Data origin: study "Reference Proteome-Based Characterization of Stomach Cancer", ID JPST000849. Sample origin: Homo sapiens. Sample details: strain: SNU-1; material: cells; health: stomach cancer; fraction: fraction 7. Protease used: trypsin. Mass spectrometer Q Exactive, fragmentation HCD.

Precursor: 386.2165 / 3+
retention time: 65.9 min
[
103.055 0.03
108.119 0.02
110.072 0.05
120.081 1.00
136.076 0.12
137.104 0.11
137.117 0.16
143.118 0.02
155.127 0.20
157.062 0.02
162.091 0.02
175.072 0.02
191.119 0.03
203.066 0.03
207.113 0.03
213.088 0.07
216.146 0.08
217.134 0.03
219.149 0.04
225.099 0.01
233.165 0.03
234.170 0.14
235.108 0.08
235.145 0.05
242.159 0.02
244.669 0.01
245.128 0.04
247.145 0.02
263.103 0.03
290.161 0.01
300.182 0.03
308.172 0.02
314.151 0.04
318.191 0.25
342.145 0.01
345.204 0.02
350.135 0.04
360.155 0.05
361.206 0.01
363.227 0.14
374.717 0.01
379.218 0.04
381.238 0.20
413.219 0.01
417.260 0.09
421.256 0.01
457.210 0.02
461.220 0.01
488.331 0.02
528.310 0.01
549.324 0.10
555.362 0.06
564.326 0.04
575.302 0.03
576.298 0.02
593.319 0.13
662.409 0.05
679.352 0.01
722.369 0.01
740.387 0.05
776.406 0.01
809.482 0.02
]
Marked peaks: y1 +K(+8.01) = 155.127, y2 +Y = 318.191, y3 +V = 417.260, y4 +F = 564.326, y5 +D = 679.352, y6 +P = 776.406, b2 +K(+8.01)P = 234.170, b3 +F = 381.238, b5 +PD = 593.319, b6 +F = 740.387, y1-18 = 137.117, y2-18 = 300.182, b3-18 = 363.227, b5-18 = 575.302, b6-18 = 722.369, int. PD = 213.088, int. PF-28 = 217.134, int. FV-28 = 219.149, int. DF-28 = 235.108, int. PF = 245.128, int. FV = 247.145, int. DF = 263.103, int. FPD = 360.155, int. PFPD = 457.210, Imm-F = 120.081, Imm-Y = 136.076
Rank 1: K(+8.01)PFPDFVYK(+8.01)
Estimated confidence: 0.99
Modified residues: a heavy SILAC label on K1 and a heavy SILAC label on K9 | Chemical formula: C46[13C]12H81N7[15N]4O13 | Calculated mass: 1155.6299 Da | Backbone bonds with an ion: 7 of 8 | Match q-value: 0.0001 | From protein: Dihydropyrimidinase-related protein 2 (DPYSL2, Q16555) | Protein positions: 472-480 | Measured neutral mass: 1155.628 Da | Order not shown by the fragments: K1-P2